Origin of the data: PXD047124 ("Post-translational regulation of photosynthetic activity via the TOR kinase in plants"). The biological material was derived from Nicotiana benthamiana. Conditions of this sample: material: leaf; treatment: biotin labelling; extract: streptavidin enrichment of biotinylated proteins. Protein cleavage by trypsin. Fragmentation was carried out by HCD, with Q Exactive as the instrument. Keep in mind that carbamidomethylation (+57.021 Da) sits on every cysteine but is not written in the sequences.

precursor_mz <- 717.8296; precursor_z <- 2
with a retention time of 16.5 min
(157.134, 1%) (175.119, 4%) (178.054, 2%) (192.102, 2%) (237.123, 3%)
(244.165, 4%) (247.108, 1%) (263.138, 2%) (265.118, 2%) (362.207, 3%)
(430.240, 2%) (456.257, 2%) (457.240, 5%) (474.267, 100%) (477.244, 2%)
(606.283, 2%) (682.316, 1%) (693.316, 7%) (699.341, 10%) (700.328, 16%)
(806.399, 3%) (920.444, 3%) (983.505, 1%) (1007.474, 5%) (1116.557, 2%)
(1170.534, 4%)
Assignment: YTYSNLSESSQR (secure, 99%)
Modifications: none
Elemental formula: C60H91N17O24
Error: +1.6 ppm
Intensity explained: 19%
Bond coverage: 8 of 11
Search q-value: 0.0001
Precursor neutral mass: 1433.645 Da
Fragment ions:
ion	m/z
y1	175.12
a2	237.12
b2-H2O	247.11
b2	265.12
y4	477.24
y5	606.28
y6	693.32
y7	806.40
y8	920.44
y9	1007.47
y10	1170.53